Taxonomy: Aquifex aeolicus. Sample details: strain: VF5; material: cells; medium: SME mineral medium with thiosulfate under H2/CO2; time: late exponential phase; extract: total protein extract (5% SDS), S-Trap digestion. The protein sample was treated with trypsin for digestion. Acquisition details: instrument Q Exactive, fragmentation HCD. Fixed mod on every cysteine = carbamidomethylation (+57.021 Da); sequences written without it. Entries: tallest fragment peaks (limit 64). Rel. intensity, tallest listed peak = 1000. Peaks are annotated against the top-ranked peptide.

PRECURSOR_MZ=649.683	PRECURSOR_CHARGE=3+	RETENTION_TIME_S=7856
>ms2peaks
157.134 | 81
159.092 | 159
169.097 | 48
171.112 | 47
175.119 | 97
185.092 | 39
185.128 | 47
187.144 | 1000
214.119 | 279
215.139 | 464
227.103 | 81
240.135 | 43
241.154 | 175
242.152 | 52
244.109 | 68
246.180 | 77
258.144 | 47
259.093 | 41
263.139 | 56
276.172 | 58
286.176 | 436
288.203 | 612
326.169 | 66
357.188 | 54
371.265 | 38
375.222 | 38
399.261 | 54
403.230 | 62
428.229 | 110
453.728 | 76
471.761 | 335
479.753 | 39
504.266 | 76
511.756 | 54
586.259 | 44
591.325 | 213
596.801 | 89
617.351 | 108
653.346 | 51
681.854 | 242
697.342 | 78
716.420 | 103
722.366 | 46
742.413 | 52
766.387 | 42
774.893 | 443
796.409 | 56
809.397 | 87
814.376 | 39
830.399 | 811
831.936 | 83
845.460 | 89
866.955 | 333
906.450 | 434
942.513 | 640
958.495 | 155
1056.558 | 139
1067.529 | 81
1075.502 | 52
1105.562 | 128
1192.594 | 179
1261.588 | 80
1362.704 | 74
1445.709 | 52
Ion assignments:
157.134: int(IA-CO)
159.092: imm W
171.112: int(GL)
175.119: y1+
185.128: int(IA)
187.144: a2+
215.139: b2+
240.135: int(GLS-H2O)
244.109: int(WG)
258.144: int(GLS)
276.172: int(FK)
286.176: b3+
288.203: y2+
371.265: a4+
399.261: b4+
403.230: y3+
428.229: int(AIWG)
479.753: y8++
596.801: y10++
653.346: y11++
681.854: y12++
766.387: y13-NH3++
774.893: y13++
830.399: y7+
866.955: y15++
958.495: y8+
1105.562: y9+
1192.594: y10+
1362.704: y12+
Match: TIAIWGLSFKPNTDDIR (prob. 99%)
PTMs: none | Calculated mass: 1946.0262 Da | Backbone bonds with an ion: 12 of 16 | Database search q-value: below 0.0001 | Species: Aquifex aeolicus | Neutral mass: 1946.027 Da